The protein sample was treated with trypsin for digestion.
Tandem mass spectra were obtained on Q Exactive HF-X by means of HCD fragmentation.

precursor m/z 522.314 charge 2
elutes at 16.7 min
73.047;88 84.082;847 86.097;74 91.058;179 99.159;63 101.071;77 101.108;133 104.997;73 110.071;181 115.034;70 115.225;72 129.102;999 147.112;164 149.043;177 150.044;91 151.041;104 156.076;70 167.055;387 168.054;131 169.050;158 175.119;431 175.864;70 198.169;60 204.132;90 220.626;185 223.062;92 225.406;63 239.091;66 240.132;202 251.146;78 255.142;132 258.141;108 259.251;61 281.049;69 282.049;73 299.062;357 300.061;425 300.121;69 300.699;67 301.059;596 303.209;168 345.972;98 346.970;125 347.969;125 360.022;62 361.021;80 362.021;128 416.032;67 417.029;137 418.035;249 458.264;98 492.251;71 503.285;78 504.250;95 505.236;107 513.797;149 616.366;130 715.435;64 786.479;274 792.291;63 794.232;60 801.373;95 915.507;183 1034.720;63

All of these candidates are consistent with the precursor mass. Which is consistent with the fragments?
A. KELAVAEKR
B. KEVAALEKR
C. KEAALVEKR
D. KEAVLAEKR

D, i.e. KEAVLAEKR.

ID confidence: very high
Matched peaks: y1 = 175.119 | y7 = 786.479 | b2-H2O = 240.132 | y8 = 915.507 | y2 = 303.209 | parent-NH3²⁺ = 513.797 | a1 = 101.108 | y5 = 616.366 | b2 = 258.141 | y8²⁺ = 458.264 | y4 = 503.285 | immonium L/I = 86.097 | y6 = 715.435